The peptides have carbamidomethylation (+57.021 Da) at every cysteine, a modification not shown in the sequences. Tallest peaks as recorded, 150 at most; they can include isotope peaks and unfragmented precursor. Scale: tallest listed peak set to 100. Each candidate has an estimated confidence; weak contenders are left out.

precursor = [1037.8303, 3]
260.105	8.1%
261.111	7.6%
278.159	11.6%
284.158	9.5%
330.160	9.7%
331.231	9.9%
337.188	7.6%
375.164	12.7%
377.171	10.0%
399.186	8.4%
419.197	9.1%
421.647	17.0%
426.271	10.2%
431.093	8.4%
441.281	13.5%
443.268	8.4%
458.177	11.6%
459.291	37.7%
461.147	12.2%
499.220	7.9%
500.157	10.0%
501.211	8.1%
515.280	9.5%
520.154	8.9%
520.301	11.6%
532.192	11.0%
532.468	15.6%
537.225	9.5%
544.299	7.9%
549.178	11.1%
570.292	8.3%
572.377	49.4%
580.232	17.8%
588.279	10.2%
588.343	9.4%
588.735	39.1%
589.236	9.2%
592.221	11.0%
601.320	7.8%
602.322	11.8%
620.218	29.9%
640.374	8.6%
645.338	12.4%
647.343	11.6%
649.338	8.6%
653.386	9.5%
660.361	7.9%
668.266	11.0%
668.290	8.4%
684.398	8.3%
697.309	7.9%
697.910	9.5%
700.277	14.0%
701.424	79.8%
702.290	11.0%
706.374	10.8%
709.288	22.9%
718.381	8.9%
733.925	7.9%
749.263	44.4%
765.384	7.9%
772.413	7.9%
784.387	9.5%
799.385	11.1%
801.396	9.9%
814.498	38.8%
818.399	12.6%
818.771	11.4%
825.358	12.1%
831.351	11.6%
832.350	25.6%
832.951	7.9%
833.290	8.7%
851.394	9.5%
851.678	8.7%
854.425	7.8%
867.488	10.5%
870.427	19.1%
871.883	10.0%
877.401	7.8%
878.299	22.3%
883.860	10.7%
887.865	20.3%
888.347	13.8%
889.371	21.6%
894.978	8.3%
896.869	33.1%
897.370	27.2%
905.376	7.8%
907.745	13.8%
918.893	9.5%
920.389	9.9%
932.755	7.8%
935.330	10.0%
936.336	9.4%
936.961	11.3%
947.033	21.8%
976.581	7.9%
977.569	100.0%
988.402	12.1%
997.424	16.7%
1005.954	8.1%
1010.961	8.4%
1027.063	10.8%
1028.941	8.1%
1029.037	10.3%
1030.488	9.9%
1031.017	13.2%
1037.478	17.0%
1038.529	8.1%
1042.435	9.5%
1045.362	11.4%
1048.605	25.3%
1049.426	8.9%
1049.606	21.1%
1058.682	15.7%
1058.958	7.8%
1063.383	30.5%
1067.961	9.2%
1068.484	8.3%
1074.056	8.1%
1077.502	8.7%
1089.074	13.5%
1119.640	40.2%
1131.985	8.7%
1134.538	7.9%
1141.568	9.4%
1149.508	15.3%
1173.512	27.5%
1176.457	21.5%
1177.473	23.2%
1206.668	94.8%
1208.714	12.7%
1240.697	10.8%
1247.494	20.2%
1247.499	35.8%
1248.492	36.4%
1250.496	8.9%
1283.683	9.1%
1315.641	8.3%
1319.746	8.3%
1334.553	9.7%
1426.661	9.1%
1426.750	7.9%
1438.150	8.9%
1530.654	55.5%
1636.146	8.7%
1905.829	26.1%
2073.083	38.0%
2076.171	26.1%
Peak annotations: y3+ (331.231); y4+ (459.291); y5+ (572.377); y6+ (701.424); y7+ (814.498); y8+ (977.569); y9+ (1048.605); y10+ (1119.640); y11+ (1206.668); y12+ (1319.746); y20++ (1089.074); b2+ (260.105); b4+ (549.178); b5+ (620.218); b6+ (749.263); b7+ (878.299); b8+ (935.330); b9+ (1063.383); b10+ (1176.457); b11+ (1247.499); b12+ (1334.553); b17+ (1905.829); y4-H2O+ (441.281); y6-NH3+ (684.398); b9-H2O+ (1045.362); b14-H2O+ (1530.654); a5+ (592.221); internal LQAL (426.271); b8+ 13C (936.336); y9+ 13C (1049.606)
Assignment: MQCEAEEGQLASTLDELSAAYLELQALK - 0.99
Modified residues: only the fixed ones
Calculated mass: 3110.4788 Da
Explained intensity: 38%
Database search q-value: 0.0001
Precursor neutral mass: 3110.469 Da
Order not fixed by the main ion series: M1-Q2, C3-E4, T13-E16, A26-K28

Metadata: Proteolysis was carried out with trypsin. The measurements were made on timsTOF Pro.